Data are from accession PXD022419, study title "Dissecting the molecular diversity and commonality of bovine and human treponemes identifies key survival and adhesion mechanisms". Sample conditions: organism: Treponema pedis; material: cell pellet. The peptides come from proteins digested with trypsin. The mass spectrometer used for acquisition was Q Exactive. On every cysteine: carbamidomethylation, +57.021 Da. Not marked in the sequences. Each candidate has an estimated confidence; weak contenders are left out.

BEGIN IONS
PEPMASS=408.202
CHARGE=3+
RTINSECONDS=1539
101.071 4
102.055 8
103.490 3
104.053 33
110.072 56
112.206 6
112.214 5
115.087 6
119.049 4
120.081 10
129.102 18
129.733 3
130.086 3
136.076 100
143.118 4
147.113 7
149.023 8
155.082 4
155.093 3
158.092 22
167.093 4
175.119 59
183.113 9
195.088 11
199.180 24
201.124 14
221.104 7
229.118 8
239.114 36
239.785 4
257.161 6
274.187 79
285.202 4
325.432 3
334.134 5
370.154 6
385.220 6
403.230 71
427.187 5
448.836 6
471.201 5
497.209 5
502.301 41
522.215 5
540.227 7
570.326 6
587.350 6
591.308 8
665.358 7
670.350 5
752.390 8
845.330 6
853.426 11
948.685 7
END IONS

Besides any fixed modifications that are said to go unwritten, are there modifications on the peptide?
No modification to report.

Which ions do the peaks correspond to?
[(175.119, "y1"), (274.187, "y2"), (403.230, "y3"), (502.301, "y4"), (665.358, "y5"), (752.390, "y6"), (370.154, "b3"), (471.201, "b4"), (158.092, "y1-NH3"), (257.161, "y2-NH3"), (385.220, "y3-H2O"), (540.227, "b5-H2O"), (201.124, "internal VE-CO"), (221.104, "internal TH-H2O"), (229.118, "internal VE"), (239.114, "internal TH"), (102.055, "imm. E"), (104.053, "imm. M"), (110.072, "imm. H"), (136.076, "imm. Y")]

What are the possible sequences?
MTHTSYVEVR (0.99)

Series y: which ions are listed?
y1, y2, y3, y4, y5 and y6.

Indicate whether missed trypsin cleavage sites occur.
No, none.

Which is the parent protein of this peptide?
Thioesterase (TPE_2535, S5ZQS2, Treponema pedis), residues 17 to 26.